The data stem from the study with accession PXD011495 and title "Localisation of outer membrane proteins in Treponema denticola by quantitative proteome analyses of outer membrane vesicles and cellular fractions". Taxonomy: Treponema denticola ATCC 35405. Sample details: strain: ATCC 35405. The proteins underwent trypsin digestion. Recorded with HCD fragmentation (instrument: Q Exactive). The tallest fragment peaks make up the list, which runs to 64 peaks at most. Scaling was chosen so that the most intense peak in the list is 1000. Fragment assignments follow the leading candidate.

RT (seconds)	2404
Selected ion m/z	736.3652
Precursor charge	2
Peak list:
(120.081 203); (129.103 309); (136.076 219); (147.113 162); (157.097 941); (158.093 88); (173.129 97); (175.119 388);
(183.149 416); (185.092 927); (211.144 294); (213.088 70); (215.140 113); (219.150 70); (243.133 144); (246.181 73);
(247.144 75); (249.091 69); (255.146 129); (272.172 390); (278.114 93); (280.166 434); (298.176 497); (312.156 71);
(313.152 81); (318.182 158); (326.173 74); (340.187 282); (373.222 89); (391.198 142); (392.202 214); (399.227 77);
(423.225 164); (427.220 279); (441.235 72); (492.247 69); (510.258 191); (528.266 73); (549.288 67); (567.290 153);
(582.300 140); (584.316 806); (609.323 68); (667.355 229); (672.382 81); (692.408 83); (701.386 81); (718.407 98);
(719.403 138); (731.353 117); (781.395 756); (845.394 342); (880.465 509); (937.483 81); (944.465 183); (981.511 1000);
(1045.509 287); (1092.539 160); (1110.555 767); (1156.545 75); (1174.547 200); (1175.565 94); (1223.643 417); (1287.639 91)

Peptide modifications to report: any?
Yes. On the peptide: oxidation on M8.

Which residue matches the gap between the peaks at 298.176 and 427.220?
The gap amounts to 129.044; the matching residue is glutamate (E) at residue mass 129.043.

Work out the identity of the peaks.
175.119 → y1 +R
272.172 → y2 +P
373.222 → y3 +T
584.316 → y5 +PN
731.353 → y6 +M[+15.9949]
845.394 → y7 +N
944.465 → y8 +V
1045.509 → y9 +T
1174.547 → y10 +E
1287.639 → y11 +L
185.092 → b2 +SP
298.176 → b3 +L
427.220 → b4 +E
528.266 → b5 +T
158.093 → y1-NH3
255.146 → y2-NH3
567.290 → y5-NH3
667.355 → y6-CH4SO
781.395 → y7-CH4SO
880.465 → y8-CH4SO
981.511 → y9-CH4SO
1110.555 → y10-CH4SO
1156.545 → y10-H2O
1223.643 → y11-CH4SO
280.166 → b3-H2O
510.258 → b5-H2O
609.323 → b6-H2O
157.097 → a2
399.227 → a4
183.149 → internal PL-CO
211.144 → internal PL
215.140 → internal LE-CO
243.133 → internal LE
313.152 → internal PNT
340.187 → internal PLE
441.235 → internal PLET

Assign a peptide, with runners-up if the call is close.
SPLETVNM[+15.9949]PNTPR (0.99)